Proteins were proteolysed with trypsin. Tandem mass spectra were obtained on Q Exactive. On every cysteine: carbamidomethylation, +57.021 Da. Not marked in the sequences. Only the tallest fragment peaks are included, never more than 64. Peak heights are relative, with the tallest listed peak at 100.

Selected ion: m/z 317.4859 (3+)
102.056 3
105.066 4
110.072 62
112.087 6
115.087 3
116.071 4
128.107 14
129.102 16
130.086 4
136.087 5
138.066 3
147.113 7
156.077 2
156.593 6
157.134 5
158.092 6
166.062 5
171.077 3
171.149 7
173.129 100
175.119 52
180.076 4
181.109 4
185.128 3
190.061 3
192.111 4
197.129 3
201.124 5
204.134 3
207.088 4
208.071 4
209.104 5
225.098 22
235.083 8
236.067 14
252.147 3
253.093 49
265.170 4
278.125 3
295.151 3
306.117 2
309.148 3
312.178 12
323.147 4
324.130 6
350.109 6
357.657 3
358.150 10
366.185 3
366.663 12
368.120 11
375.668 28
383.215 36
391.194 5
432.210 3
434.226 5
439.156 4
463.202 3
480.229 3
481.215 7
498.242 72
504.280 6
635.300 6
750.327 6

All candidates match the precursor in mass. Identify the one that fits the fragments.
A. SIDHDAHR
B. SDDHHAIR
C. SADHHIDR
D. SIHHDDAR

A

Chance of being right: 99%
What each peak is: 175.12 -> y1 +R, 312.18 -> y2 +H, 156.59 -> y2^2+, 383.22 -> y3 +A, 192.11 -> y3^2+, 498.24 -> y4 +D, 635.30 -> y5 +H, 750.33 -> y6 +D, 375.67 -> y6^2+, 432.21 -> y7^2+ +I, 201.12 -> b2 +SI, 158.09 -> y1-17, 295.15 -> y2-17, 366.19 -> y3-17, 480.23 -> y4-18, 481.22 -> y4-17, 309.15 -> y5-18^2+, 366.66 -> y6-18^2+, 173.13 -> a2, 181.11 -> internal AH-28, 209.10 -> internal AH, 225.10 -> internal DH-28, 253.09 -> internal DH, 324.13 -> internal HDA, 368.12 -> internal DHD, 439.16 -> internal DHDA, 110.07 -> imm. H, 112.09 -> imm. R-17